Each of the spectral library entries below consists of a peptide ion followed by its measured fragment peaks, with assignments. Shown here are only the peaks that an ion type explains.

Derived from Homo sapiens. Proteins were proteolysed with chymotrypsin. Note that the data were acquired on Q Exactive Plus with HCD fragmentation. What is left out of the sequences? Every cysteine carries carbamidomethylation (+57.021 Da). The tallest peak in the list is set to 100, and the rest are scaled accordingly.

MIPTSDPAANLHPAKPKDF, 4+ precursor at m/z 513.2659
104.053 = 19 <imm(M)>
110.071 = 36 <imm(H)>
120.081 = 18 <imm(F)>
166.086 = 13 <y1>
217.136 = 100 <a2>
240.134 = 7 <int. PAA>
245.132 = 18 <b2>
401.166 = 57 <int. PTSD>
436.230 = 8 <int. ANLH>
469.258 = 14 <y13+++>
498.218 = 10 <int. PTSDP>
506.259 = 29 <y4>
583.816 = 8 <y10++>
602.643 = 13 <y17+++>
604.320 = 11 <int. PAANLH>
617.333 = 7 <y5-NH3>
619.338 = 24 <y11++>
637.362 = 7 <int. PAKPKD>
654.855 = 13 <y12++>
703.381 = 31 <y13++>
802.444 = 47 <y7>
854.935 = 6 <y16++>
P(correct): 0.99

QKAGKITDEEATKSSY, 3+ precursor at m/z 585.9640
101.071 = 6 <a1>
102.055 = 7 <imm(E)>
136.076 = 41 <imm(Y)>
175.071 = 9 <int. SS>
182.081 = 68 <y1>
186.124 = 6 <int. GK>
217.082 = 10 <int. TD>
230.150 = 13 <int. TK>
239.150 = 26 <b2-H2O>
240.134 = 28 <b2-NH3>
245.078 = 6 <int. DE>
257.160 = 7 <b2>
269.113 = 18 <y2>
304.697 = 8 <b6-H2O++>
311.171 = 9 <b3-NH3>
370.246 = 9 <int. AGKI>
412.736 = 10 <b8-H2O++>
413.229 = 18 <b8-NH3++>
477.256 = 7 <b9-H2O++>
477.751 = 6 <b9-NH3++>
484.239 = 16 <y4>
496.288 = 7 <b5-NH3>
542.270 = 11 <b10-NH3++>
579.960 = 74 <precursor-H2O+++>
580.292 = 100 <precursor-NH3+++>
609.375 = 8 <b6-NH3>
627.823 = 8 <b12-H2O++>
656.326 = 31 <y6>
691.869 = 5 <b13-H2O++>
692.360 = 6 <b13-NH3++>
714.845 = 8 <y13++>
715.352 = 8 <y13++ iso1>
735.875 = 6 <b14-NH3++>
741.357 = 6 <y14-H2O++>
750.365 = 26 <y14++>
785.367 = 15 <y7>
825.443 = 6 <b8-NH3>
914.409 = 12 <y8>
1029.437 = 9 <y9>
1130.476 = 10 <y10>
P(correct): 0.99

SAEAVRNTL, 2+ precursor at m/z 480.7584
102.055 = 29 <imm(E)>
131.081 = 100 <a2>
132.102 = 24 <y1>
159.076 = 77 <b2>
288.118 = 19 <b3>
503.293 = 16 <y4>
602.362 = 32 <y5>
673.398 = 60 <y6>
784.423 = 12 <y7-H2O>
785.416 = 10 <y7-NH3>
802.440 = 79 <y7>
P(correct): 0.99